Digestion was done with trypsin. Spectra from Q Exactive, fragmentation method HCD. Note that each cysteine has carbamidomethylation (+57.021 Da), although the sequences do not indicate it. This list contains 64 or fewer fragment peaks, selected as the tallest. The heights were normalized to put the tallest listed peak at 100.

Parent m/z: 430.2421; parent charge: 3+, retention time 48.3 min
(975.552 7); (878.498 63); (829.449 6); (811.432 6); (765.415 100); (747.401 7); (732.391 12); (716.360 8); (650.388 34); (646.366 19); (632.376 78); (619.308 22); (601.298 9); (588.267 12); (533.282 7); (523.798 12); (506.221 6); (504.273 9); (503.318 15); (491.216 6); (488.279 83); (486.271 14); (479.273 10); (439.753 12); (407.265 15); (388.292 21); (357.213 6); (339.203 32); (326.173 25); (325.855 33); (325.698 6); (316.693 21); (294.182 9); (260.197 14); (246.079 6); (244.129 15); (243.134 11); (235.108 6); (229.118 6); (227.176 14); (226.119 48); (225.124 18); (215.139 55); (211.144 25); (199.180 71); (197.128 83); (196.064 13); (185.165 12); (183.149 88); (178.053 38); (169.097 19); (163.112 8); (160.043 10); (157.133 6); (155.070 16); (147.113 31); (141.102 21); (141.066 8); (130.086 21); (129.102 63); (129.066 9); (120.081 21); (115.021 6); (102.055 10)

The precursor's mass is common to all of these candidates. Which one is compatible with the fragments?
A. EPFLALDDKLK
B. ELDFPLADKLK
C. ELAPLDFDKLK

Answer: C, ELAPLDFDKLK. How many b and y ions does each candidate match? 4 for A, 6 for B and 13 for C.

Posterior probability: 99%
Ion assignments: y6 (765.415); int. PL-CO (183.149); y8++ (488.279); y5-H2O (632.376); y1-H2O (129.102); y7 (878.498); a2 (215.139); y5 (650.388); y8+++ (325.855); y1 (147.113); int. PL (211.144); int. PLD (326.173); int. AP-CO (141.102); y5-H2O++ (316.693); imm(F) (120.081); y1-NH3 (130.086); y3 (388.292); int. AP (169.097); b2-H2O (225.124); y4 (503.318); int. DK (244.129); y2 (260.197); y7++ (439.753); y9++ (523.798); int. PLDFD (588.267); b2 (243.134); a1 (102.055); y8-H2O++ (479.273); int. PLDFDK (716.360); y8 (975.552); y6-H2O (747.401); y5++ (325.698); int. LD (229.118); int. DFDK (506.221); int. LDFD (491.216); int. DKL (357.213)